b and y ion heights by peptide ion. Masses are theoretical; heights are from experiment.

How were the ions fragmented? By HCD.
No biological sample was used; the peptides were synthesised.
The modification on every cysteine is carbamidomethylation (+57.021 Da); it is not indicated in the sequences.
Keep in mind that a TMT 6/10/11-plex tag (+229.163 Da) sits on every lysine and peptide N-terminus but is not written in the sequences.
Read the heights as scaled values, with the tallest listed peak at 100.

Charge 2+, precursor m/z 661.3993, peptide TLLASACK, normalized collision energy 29
m/z=765.413, relInt=100.0, assignment=y5
m/z=557.386, relInt=91.0, assignment=b3
m/z=694.376, relInt=91.0, assignment=y4
m/z=444.302, relInt=71.0, assignment=b2
m/z=628.423, relInt=71.0, assignment=b4
m/z=878.497, relInt=63.0, assignment=y6
m/z=331.218, relInt=56.0, assignment=b1
m/z=991.581, relInt=46.0, assignment=y7
m/z=536.306, relInt=34.0, assignment=y2
m/z=607.344, relInt=32.0, assignment=y3
m/z=715.455, relInt=30.0, assignment=b5
m/z=376.276, relInt=26.0, assignment=y1
m/z=786.492, relInt=22.0, assignment=b6
m/z=946.523, relInt=13.0, assignment=b7

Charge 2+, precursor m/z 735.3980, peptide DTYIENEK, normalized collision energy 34
m/z=345.197, relInt=100.0, assignment=b1
m/z=609.308, relInt=100.0, assignment=b3
m/z=748.404, relInt=98.0, assignment=y4
m/z=376.276, relInt=88.0, assignment=y1
m/z=722.392, relInt=80.0, assignment=b4
m/z=619.361, relInt=75.0, assignment=y3
m/z=851.435, relInt=73.0, assignment=b5
m/z=861.488, relInt=60.0, assignment=y5
m/z=1125.599, relInt=60.0, assignment=y7
m/z=446.245, relInt=59.0, assignment=b2
m/z=1024.551, relInt=47.0, assignment=y6
m/z=1094.520, relInt=46.0, assignment=b7
m/z=505.318, relInt=32.0, assignment=y2
m/z=965.478, relInt=29.0, assignment=b6

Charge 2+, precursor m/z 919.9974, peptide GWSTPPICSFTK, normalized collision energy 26
m/z=661.351, relInt=100.0, assignment=b4
m/z=1178.644, relInt=98.0, assignment=y8
m/z=589.826, relInt=32.0, assignment=y8++
m/z=560.303, relInt=24.0, assignment=b3
m/z=473.271, relInt=23.0, assignment=b2
m/z=376.276, relInt=21.0, assignment=y1
m/z=871.455, relInt=14.0, assignment=y5
m/z=1366.724, relInt=14.0, assignment=y10
m/z=477.323, relInt=12.0, assignment=y2
m/z=1279.692, relInt=12.0, assignment=y9
m/z=711.424, relInt=11.0, assignment=y4
m/z=1081.591, relInt=11.0, assignment=y7
m/z=287.192, relInt=10.0, assignment=b1
m/z=968.540, relInt=9.0, assignment=b7
m/z=624.392, relInt=7.0, assignment=y3
m/z=1362.671, relInt=7.0, assignment=b10
m/z=1128.571, relInt=6.0, assignment=b8
m/z=1463.719, relInt=6.0, assignment=b11
m/z=1552.803, relInt=4.0, assignment=y11
m/z=1215.603, relInt=3.0, assignment=b9
m/z=640.350, relInt=2.0, assignment=y9++

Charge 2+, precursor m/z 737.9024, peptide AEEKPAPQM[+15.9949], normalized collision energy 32
m/z=542.824, relInt=100.0, assignment=b6++
m/z=655.379, relInt=97.0, assignment=b8++
m/z=1084.640, relInt=53.0, assignment=b6
m/z=391.165, relInt=50.0, assignment=y3
m/z=916.550, relInt=44.0, assignment=b4
m/z=458.779, relInt=33.0, assignment=b4++
m/z=559.292, relInt=27.0, assignment=b3
m/z=430.250, relInt=21.0, assignment=b2
m/z=301.207, relInt=14.0, assignment=b1
m/z=507.305, relInt=9.0, assignment=b5++
m/z=591.350, relInt=9.0, assignment=b7++
m/z=1013.603, relInt=6.0, assignment=b5
m/z=1045.555, relInt=4.0, assignment=y7
m/z=166.053, relInt=3.0, assignment=y1
m/z=294.112, relInt=3.0, assignment=y2
m/z=462.202, relInt=3.0, assignment=y4
m/z=1174.598, relInt=3.0, assignment=y8
m/z=1309.752, relInt=3.0, assignment=b8

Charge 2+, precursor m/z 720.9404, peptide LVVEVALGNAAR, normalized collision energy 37
m/z=343.254, relInt=100.0, assignment=b1
m/z=1098.627, relInt=84.0, assignment=y11
m/z=999.558, relInt=72.0, assignment=y10
m/z=442.323, relInt=70.0, assignment=b2
m/z=670.434, relInt=59.0, assignment=b4
m/z=840.539, relInt=57.0, assignment=b6
m/z=175.119, relInt=45.0, assignment=y1
m/z=900.490, relInt=45.0, assignment=y9
m/z=769.502, relInt=41.0, assignment=b5
m/z=771.447, relInt=38.0, assignment=y8
m/z=541.391, relInt=29.0, assignment=b3
m/z=672.379, relInt=29.0, assignment=y7
m/z=953.623, relInt=17.0, assignment=b7
m/z=488.258, relInt=11.0, assignment=y5
m/z=1010.645, relInt=11.0, assignment=b8
m/z=601.342, relInt=9.0, assignment=y6
m/z=1124.688, relInt=8.0, assignment=b9
m/z=317.193, relInt=7.0, assignment=y3
m/z=1195.725, relInt=7.0, assignment=b10
m/z=246.156, relInt=5.0, assignment=y2
m/z=431.236, relInt=3.0, assignment=y4

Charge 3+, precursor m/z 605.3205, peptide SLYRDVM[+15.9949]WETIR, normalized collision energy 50
m/z=175.119, relInt=100.0, assignment=y1
m/z=430.286, relInt=69.0, assignment=b2
m/z=317.202, relInt=57.0, assignment=b1
m/z=432.742, relInt=42.0, assignment=b5++
m/z=593.350, relInt=30.0, assignment=b3
m/z=389.251, relInt=23.0, assignment=y3
m/z=288.203, relInt=21.0, assignment=y2
m/z=704.373, relInt=15.0, assignment=y5
m/z=518.293, relInt=14.0, assignment=y4
m/z=375.229, relInt=9.0, assignment=b4++
m/z=482.277, relInt=9.0, assignment=b6++
m/z=864.478, relInt=4.0, assignment=b5
m/z=963.546, relInt=2.0, assignment=b6
m/z=555.794, relInt=1.0, assignment=b7++
m/z=749.451, relInt=1.0, assignment=b4

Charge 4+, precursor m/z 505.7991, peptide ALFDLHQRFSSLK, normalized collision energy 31
m/z=676.387, relInt=100.0, assignment=b4
m/z=547.830, relInt=78.0, assignment=y7++
m/z=448.936, relInt=67.0, assignment=y9+++
m/z=411.242, relInt=57.0, assignment=y8+++
m/z=616.359, relInt=55.0, assignment=y8++
m/z=376.276, relInt=29.0, assignment=y1
m/z=789.471, relInt=21.0, assignment=b5
m/z=414.291, relInt=15.0, assignment=b2
m/z=489.360, relInt=10.0, assignment=y2
m/z=483.800, relInt=9.0, assignment=y6++
m/z=561.360, relInt=9.0, assignment=b3
m/z=672.901, relInt=9.0, assignment=y9++
m/z=730.415, relInt=8.0, assignment=y10++
m/z=576.392, relInt=7.0, assignment=y3
m/z=766.415, relInt=7.0, assignment=b11++
m/z=482.268, relInt=6.0, assignment=b10+++
m/z=301.207, relInt=5.0, assignment=b1
m/z=463.768, relInt=5.0, assignment=b6++
m/z=511.279, relInt=5.0, assignment=b11+++
m/z=487.279, relInt=4.0, assignment=y10+++
m/z=663.424, relInt=4.0, assignment=y4
m/z=404.235, relInt=3.0, assignment=b8+++
m/z=810.492, relInt=3.0, assignment=y5
m/z=245.184, relInt=2.0, assignment=y2++
m/z=453.257, relInt=2.0, assignment=b9+++
m/z=527.798, relInt=2.0, assignment=b7++
m/z=722.899, relInt=2.0, assignment=b10++
m/z=803.949, relInt=2.0, assignment=y11++
m/z=536.302, relInt=1.0, assignment=y11+++
m/z=548.974, relInt=1.0, assignment=b12+++
m/z=573.996, relInt=1.0, assignment=y12+++

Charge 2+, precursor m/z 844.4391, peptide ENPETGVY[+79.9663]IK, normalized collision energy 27
m/z=473.256, relInt=100.0, assignment=b2
m/z=376.276, relInt=57.0, assignment=y1
m/z=359.213, relInt=49.0, assignment=b1
m/z=1215.622, relInt=26.0, assignment=y8
m/z=699.351, relInt=25.0, assignment=b4
m/z=800.399, relInt=22.0, assignment=b5
m/z=888.479, relInt=21.0, assignment=y5
m/z=732.389, relInt=16.0, assignment=y3
m/z=989.527, relInt=16.0, assignment=y6
m/z=489.360, relInt=12.0, assignment=y2
m/z=1312.602, relInt=12.0, assignment=b9
m/z=956.489, relInt=11.0, assignment=b7
m/z=1329.665, relInt=8.0, assignment=y9
m/z=665.336, relInt=6.0, assignment=y9++
m/z=831.458, relInt=5.0, assignment=y4
m/z=857.420, relInt=5.0, assignment=b6
m/z=1199.518, relInt=5.0, assignment=b8
m/z=608.315, relInt=4.0, assignment=y8++
m/z=570.308, relInt=3.0, assignment=b3
m/z=1118.570, relInt=2.0, assignment=y7